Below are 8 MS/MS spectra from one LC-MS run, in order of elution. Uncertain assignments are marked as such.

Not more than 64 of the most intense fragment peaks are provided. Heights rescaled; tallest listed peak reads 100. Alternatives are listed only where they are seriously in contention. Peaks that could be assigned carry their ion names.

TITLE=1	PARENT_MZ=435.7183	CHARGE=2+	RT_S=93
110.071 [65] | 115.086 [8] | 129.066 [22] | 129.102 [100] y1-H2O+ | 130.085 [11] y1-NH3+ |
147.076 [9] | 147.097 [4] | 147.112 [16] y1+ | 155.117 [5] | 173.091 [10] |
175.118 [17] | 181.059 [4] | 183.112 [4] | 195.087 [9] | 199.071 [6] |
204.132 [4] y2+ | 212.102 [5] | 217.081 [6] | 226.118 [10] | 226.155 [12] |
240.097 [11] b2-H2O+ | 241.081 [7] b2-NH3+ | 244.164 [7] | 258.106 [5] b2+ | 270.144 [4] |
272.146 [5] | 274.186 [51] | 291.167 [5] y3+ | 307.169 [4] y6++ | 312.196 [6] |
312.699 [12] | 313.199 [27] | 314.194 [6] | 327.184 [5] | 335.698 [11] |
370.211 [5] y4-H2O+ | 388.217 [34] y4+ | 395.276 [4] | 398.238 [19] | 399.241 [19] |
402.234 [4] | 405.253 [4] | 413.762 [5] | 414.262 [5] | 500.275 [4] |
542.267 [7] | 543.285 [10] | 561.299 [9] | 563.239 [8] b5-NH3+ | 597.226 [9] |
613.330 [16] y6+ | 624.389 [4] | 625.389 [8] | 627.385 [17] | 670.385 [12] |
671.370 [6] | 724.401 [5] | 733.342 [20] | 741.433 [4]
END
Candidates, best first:
1. EQPQPSGK: 0.85
Precursor error: -2.6 ppm
Measured neutral mass: 869.422 Da

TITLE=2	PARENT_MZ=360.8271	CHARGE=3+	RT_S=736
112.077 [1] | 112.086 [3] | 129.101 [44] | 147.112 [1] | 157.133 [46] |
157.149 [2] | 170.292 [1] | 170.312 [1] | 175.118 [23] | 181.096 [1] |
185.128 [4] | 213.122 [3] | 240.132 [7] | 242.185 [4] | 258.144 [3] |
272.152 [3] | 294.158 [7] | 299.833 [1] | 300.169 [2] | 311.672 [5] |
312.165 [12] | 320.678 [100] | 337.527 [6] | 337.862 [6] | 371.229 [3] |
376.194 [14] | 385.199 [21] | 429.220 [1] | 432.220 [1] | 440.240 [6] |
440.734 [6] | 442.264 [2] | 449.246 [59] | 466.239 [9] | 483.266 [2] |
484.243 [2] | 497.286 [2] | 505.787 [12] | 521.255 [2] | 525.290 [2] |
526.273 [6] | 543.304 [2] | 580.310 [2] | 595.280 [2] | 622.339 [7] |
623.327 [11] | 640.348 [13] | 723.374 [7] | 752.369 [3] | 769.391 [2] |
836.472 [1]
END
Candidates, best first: no confident match
Measured neutral mass: 1079.459 Da

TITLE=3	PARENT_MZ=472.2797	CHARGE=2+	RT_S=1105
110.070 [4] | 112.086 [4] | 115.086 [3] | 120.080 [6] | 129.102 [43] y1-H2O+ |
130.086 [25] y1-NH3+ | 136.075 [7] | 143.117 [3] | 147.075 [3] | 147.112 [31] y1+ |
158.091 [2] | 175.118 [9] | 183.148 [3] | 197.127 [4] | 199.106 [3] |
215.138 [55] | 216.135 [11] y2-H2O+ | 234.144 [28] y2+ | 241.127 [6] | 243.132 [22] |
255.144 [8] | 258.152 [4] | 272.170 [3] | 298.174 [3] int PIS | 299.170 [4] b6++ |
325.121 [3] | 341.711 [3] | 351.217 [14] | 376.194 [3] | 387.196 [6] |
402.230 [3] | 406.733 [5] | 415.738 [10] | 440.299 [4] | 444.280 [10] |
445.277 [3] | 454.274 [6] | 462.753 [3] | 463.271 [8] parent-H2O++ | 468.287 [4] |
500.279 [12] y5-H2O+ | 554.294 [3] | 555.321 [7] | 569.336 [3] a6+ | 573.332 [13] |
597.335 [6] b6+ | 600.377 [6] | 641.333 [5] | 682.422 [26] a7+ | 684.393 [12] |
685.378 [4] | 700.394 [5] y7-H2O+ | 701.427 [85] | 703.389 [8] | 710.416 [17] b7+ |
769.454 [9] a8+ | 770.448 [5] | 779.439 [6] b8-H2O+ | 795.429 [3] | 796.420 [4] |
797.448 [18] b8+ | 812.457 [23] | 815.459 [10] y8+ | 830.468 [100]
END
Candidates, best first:
1. KPISNGLSK: 0.50
2. LEKVAQQK: 0.10
Different peptides fit this precursor.
Measured neutral mass: 942.545 Da

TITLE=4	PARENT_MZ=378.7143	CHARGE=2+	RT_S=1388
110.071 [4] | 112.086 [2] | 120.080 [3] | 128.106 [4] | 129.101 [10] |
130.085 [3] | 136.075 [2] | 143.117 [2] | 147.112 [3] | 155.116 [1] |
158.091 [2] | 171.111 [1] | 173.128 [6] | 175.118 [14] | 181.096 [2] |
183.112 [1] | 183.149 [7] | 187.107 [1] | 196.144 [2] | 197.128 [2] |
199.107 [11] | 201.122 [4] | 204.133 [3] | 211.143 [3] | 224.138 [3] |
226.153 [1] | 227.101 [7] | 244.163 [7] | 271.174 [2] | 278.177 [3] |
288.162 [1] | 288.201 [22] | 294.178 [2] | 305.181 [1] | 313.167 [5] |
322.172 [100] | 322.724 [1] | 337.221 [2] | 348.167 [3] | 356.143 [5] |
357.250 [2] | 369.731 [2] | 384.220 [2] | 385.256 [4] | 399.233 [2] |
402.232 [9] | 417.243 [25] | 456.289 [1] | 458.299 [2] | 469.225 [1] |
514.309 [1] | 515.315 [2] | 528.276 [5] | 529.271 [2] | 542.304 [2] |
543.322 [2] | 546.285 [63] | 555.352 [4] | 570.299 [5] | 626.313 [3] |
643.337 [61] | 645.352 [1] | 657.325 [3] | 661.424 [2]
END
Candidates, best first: no confident match
Measured neutral mass: 755.414 Da

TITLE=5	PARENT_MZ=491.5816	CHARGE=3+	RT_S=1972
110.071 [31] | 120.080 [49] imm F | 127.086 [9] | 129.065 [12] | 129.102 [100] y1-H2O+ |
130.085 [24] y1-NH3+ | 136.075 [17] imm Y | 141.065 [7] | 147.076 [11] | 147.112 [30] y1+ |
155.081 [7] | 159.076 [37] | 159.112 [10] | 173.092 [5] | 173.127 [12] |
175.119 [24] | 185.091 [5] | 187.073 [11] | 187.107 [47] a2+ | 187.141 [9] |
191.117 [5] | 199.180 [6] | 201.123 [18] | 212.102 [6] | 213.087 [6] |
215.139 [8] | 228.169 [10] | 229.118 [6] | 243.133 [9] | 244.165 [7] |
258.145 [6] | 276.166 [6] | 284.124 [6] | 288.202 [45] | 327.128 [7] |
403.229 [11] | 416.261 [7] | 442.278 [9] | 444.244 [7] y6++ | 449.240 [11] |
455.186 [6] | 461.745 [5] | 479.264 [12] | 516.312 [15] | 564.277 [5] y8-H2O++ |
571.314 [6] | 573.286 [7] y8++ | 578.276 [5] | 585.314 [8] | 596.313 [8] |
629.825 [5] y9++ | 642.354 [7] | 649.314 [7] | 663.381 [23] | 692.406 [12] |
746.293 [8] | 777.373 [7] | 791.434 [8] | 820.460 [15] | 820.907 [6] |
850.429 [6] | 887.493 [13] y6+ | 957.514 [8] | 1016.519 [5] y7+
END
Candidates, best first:
1. DVIEEYFKC[+71.0371]KK: 0.55
Measured neutral mass: 1471.723 Da

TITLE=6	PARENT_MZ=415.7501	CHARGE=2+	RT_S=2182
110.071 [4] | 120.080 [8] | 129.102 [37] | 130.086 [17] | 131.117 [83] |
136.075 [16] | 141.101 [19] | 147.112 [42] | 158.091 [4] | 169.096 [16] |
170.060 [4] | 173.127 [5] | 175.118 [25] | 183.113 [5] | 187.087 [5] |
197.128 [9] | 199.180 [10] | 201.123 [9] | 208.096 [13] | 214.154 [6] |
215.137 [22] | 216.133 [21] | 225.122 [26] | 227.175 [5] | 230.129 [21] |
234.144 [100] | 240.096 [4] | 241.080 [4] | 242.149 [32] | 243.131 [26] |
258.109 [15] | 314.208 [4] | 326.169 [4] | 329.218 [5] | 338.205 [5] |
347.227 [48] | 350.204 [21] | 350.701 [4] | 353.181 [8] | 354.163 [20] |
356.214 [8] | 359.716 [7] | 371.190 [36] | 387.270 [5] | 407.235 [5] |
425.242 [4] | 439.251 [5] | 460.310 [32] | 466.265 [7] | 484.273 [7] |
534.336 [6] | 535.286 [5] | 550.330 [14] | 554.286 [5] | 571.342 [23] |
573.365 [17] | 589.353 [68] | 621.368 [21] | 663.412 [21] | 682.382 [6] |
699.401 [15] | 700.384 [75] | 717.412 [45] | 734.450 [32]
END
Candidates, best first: no reliable match
Measured neutral mass: 829.486 Da

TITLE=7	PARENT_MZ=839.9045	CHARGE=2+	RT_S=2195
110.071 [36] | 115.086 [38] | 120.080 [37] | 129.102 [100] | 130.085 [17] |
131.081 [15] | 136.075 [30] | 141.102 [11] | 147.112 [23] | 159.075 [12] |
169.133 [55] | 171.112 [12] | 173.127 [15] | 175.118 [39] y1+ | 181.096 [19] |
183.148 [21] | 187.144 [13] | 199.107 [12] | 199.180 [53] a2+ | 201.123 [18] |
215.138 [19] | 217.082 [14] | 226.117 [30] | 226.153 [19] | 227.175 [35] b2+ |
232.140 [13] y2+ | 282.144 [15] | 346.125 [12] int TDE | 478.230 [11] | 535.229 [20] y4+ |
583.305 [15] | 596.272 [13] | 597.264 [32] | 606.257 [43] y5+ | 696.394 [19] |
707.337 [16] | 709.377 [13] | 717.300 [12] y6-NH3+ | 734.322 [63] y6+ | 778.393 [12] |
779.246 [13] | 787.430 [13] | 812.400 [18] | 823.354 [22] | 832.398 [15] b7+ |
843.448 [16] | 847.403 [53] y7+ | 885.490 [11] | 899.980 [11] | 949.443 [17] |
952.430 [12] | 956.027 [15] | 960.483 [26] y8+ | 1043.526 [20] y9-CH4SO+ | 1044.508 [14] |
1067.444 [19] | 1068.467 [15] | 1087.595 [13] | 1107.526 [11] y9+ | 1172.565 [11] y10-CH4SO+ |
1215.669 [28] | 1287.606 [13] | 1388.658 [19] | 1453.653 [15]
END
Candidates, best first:
1. ILTDEM[+15.9949]LLQAC[+71.0371]EGR: 0.90
Measured neutral mass: 1677.794 Da

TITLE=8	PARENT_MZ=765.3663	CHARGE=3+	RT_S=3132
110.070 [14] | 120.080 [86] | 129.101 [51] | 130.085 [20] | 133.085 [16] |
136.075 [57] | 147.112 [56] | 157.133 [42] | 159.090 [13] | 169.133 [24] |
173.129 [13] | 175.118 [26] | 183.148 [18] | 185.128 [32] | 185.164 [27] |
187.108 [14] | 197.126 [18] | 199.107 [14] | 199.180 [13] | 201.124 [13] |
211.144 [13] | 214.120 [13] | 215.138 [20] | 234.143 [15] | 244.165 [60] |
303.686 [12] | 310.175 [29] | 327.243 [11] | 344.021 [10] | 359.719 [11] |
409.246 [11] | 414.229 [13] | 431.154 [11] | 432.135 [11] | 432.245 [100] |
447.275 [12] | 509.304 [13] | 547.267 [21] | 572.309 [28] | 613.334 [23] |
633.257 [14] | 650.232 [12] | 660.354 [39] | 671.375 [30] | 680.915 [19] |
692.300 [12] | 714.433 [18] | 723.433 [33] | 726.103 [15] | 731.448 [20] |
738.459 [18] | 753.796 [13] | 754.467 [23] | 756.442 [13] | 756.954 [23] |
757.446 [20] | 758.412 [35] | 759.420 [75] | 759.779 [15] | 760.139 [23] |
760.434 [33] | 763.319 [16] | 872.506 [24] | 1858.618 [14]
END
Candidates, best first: none found
Measured neutral mass: 2293.077 Da

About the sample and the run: The sample was prepared from Homo sapiens. The study looks for interaction partners that may mediate oncogenesis driven by the FGFR3-TACC3 fusion in lung cancer. FLAG immunoprecipitates from A549 cells expressing FGFR3 or one of two FGFR3-TACC3 fusion variants (FTS, FTL) were analysed by label-free quantitative proteomics. Sample details: strain: A549; material: cell lysate immunoprecipitate; extract: anti-FLAG immunoprecipitation. Digestion of the proteins employed trypsin. Spectra were recorded on Orbitrap Exploris 480 using HCD fragmentation.